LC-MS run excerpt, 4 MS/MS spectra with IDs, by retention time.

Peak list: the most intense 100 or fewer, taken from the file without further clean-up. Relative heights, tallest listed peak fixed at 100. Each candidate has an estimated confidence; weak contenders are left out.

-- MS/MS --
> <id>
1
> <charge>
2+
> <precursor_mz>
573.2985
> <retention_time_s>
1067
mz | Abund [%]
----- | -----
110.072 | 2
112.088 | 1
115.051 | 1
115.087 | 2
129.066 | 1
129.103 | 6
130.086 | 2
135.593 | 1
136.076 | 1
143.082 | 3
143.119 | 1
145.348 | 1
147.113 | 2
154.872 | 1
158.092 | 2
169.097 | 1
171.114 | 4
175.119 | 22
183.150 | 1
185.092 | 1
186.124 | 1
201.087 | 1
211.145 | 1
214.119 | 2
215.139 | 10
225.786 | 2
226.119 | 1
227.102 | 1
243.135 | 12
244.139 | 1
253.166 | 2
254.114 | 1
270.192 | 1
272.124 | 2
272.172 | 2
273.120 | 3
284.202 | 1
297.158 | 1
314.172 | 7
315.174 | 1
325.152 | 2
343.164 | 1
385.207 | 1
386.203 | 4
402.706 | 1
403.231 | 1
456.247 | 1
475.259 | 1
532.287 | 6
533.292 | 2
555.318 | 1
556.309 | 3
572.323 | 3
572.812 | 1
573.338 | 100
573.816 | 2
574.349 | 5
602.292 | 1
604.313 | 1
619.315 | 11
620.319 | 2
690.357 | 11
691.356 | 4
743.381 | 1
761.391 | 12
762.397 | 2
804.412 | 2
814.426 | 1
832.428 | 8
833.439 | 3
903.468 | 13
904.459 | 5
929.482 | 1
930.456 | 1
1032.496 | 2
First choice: LEAAAASGASAAR
ID confidence: confident, 99%
Organism: Triticum aestivum
Fragment ions:
* 112.09 = imm(R-NH3)
* 115.09 = int. AA-CO
* 129.07 = int. GA
* 143.08 = int. AA
* 158.09 = y1-NH3
* 175.12 = y1
* 201.09 = int. EA
* 214.12 = int. AAA
* 215.14 = a2
* 243.14 = b2
* 244.14 = b2 iso1
* 254.11 = int. EAA-H2O
* 272.12 = int. EAA
* 314.17 = b3
* 315.17 = b3 iso1
* 343.16 = int. EAAA
* 385.21 = b4
* 456.25 = b5
* 475.26 = y5
* 532.29 = y6
* 533.29 = y6 iso1
* 602.29 = y7-NH3
* 619.32 = y7
* 620.32 = y7 iso1
* 690.36 = y8
* 691.36 = y8 iso1
* 743.38 = y9-H2O
* 761.39 = y9
* 762.40 = y9 iso1
* 814.43 = y10-H2O
* 832.43 = y10
* 903.47 = y11
* 1032.50 = y12

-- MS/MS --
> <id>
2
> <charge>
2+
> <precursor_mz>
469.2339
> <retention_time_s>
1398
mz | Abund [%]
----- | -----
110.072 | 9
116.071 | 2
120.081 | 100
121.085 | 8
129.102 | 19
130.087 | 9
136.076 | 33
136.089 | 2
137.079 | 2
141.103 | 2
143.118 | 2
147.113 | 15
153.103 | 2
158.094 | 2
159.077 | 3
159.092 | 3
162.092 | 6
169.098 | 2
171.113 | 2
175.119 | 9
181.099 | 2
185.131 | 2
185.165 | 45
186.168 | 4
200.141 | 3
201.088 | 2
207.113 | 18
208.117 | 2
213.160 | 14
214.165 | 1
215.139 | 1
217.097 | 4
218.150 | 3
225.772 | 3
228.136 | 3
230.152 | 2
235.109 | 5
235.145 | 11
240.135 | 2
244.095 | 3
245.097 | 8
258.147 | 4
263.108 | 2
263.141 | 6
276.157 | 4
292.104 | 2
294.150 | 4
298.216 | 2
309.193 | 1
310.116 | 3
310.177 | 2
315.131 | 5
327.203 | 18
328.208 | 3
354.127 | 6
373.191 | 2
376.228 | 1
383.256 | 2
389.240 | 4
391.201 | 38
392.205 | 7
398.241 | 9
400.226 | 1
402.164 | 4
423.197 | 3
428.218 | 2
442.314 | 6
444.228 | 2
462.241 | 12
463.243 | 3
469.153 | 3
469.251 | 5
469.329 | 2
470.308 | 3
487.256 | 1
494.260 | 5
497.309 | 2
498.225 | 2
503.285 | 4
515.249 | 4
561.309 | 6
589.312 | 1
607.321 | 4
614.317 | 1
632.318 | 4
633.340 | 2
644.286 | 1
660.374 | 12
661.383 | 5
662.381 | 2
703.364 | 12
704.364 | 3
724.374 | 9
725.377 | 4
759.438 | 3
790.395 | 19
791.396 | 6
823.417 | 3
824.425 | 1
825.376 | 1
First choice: FSAENLEK
ID confidence: confident, 99%
Fragment ions:
* 120.08 = imm(F)
* 121.09 = imm(F) iso1
* 129.10 = y1-H2O
* 130.09 = y1-NH3
* 147.11 = y1
* 207.11 = a2
* 208.12 = a2 iso1
* 217.10 = b2-H2O
* 235.11 = b2
* 258.15 = y2-H2O
* 276.16 = y2
* 315.13 = int. AEN
* 389.24 = y3
* 402.16 = int. SAEN
* 428.22 = int. AENL
* 503.29 = y4
* 614.32 = y5-H2O
* 703.36 = y6
* 704.36 = y6 iso1
* 790.40 = y7
* 791.40 = y7 iso1

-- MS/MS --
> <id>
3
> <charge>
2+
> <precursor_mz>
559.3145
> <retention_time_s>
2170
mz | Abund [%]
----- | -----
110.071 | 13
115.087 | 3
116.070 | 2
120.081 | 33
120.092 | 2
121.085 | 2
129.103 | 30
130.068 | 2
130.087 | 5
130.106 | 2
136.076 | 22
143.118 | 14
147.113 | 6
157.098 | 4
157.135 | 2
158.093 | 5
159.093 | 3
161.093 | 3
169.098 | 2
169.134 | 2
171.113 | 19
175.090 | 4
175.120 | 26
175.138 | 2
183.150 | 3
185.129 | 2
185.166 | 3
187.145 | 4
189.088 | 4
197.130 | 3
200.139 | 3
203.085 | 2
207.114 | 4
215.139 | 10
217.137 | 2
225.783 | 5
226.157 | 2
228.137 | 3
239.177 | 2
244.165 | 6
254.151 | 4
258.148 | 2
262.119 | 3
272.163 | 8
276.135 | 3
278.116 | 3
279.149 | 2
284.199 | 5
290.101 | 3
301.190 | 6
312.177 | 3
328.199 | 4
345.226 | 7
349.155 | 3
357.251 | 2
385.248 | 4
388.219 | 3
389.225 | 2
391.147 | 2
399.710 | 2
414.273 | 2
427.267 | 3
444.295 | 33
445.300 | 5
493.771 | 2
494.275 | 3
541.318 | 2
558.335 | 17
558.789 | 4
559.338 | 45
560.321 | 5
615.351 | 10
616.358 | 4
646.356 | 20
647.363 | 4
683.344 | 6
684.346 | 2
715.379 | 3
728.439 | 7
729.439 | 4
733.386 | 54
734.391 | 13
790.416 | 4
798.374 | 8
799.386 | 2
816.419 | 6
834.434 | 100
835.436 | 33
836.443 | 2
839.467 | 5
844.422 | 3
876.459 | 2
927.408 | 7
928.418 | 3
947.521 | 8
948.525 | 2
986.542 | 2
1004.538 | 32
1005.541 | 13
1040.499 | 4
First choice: LGITSSDVGIR
ID confidence: confident, 99%
Fragment ions:
* 129.10 = int. VG-CO
* 130.11 = int. VG-CO iso1
* 143.12 = a2
* 157.10 = int. VG
* 158.09 = y1-NH3
* 161.09 = int. TS-CO
* 171.11 = b2
* 175.12 = y1
* 187.15 = int. IT-CO
* 189.09 = int. TS
* 197.13 = int. IT-H2O
* 215.14 = int. IT
* 254.15 = int. GIT-H2O
* 272.16 = int. GIT
* 284.20 = b3
* 290.10 = int. SSD
* 328.20 = y3-NH3
* 345.23 = y3
* 357.25 = a4
* 385.25 = b4
* 391.15 = int. TSSD
* 427.27 = y4-NH3
* 444.30 = y4
* 445.30 = y4 iso1
* 493.77 = y10-H2O++
* 494.28 = y10-H2O++ iso1
* 646.36 = y6
* 647.36 = y6 iso1
* 715.38 = y7-H2O
* 733.39 = y7
* 734.39 = y7 iso1
* 816.42 = y8-H2O
* 834.43 = y8
* 835.44 = y8 iso1
* 836.44 = y8 iso2
* 947.52 = y9
* 948.53 = y9 iso1
* 1004.54 = y10
* 1005.54 = y10 iso1

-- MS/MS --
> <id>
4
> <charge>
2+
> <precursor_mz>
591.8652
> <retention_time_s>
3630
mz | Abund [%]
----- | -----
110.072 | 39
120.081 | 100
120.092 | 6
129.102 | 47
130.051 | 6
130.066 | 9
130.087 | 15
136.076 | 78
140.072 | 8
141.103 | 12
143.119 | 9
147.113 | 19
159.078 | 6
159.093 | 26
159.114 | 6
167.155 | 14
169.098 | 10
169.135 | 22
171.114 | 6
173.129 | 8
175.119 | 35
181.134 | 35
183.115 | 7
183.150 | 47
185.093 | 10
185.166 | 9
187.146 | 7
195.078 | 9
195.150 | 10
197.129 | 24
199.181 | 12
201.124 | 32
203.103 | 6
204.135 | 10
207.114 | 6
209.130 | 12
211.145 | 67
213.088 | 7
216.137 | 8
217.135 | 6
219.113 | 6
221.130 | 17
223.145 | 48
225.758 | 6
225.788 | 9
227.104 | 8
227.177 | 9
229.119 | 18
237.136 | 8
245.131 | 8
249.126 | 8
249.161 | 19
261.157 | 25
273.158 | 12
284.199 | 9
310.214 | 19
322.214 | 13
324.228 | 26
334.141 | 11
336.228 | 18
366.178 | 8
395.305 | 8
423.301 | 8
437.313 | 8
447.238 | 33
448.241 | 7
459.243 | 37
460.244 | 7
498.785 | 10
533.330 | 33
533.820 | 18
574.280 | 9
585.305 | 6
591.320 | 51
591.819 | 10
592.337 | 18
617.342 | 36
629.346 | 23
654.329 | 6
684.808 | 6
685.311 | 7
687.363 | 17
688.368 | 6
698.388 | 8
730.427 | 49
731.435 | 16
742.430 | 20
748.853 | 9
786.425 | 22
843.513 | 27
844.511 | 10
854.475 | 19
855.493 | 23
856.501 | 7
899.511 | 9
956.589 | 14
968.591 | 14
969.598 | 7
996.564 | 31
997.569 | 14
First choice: VPLILSIWGGK
ID confidence: confident, 99%
Organism: Triticum aestivum
Fragment ions:
* 129.10 = y1-H2O
* 130.09 = y1-NH3
* 147.11 = y1
* 159.09 = imm(W)
* 169.14 = a2
* 197.13 = b2
* 204.14 = y2
* 261.16 = y3
* 310.21 = b3
* 395.31 = a4
* 423.30 = b4
* 447.24 = y4
* 448.24 = y4 iso1
* 533.33 = y10-H2O++
* 533.82 = y10-NH3++
* 629.35 = y6-H2O
* 742.43 = y7-H2O
* 968.59 = y9-H2O
* 969.60 = y9-H2O iso1

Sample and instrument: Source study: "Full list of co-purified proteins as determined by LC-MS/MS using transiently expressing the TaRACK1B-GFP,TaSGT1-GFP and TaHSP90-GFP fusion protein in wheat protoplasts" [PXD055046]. Organism of origin: Triticum aestivum. GFP-tagged wheat proteins TaRACK1B, TaSGT1 and TaHSP90 were transiently expressed in wheat protoplasts and immunoprecipitated to identify their co-purifying interacting proteins by LC-MS/MS. Each run holds the pull-down of one bait protein. Experimental condition: material: protoplasts; genotype: transient expression of TaSGT1-GFP; treatment: bait TaSGT1-GFP; time: 16 h after transfection; extract: immunoprecipitation eluate. Proteins were subjected to digestion with trypsin. Fragmentation | HCD.